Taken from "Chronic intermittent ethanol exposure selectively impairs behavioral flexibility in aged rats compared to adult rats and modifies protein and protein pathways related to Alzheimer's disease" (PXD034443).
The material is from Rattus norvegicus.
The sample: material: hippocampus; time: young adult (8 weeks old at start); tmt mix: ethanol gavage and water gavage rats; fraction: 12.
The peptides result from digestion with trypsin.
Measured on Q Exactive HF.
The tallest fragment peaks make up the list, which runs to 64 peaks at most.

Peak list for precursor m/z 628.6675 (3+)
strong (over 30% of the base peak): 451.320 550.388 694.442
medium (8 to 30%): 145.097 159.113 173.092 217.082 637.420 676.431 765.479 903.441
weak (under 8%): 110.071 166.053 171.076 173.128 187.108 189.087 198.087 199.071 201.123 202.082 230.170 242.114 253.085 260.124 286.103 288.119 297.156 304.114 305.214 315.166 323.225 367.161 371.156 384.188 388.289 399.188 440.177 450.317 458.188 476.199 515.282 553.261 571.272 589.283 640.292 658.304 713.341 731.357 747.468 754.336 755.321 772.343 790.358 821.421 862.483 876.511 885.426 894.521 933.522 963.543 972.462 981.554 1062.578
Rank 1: TASESISNLSEAGSVK(+304.21) [99%]
Precursor mass error: -0.1 ppm; Share of listed intensity explained: 85%; Bond coverage: 12 of 15; Observed mass: 1882.981 Da
Labelled peaks: 145.10 a2, 159.11 internal SV-CO, 173.09 b2, 173.13 internal SI-CO, 187.11 internal SV, 189.09 internal SE-CO, 199.07 internal SE-H2O, 201.12 internal SI, 202.08 internal SN, 217.08 internal SE, 242.11 b3-H2O, 260.12 b3, 286.10 internal SES-H2O, 288.12 internal ASE, 297.16 internal ISN-H2O, 304.11 internal SES, 305.21 whole tag, 315.17 internal ISN, 371.16 b4-H2O, 451.32 y1, 458.19 b5-H2O, 476.20 b5, 550.39 y2, 571.27 b6-H2O, 589.28 b6, 637.42 y3, 658.30 b7-H2O, 676.43 y4-H2O, 694.44 y4, 747.47 y5-H2O, 765.48 y5, 772.34 b8-H2O, 790.36 b8, 876.51 y6-H2O, 885.43 b9-H2O, 894.52 y6, 903.44 b9, 963.54 y7-H2O, 972.46 b10-H2O, 981.55 y7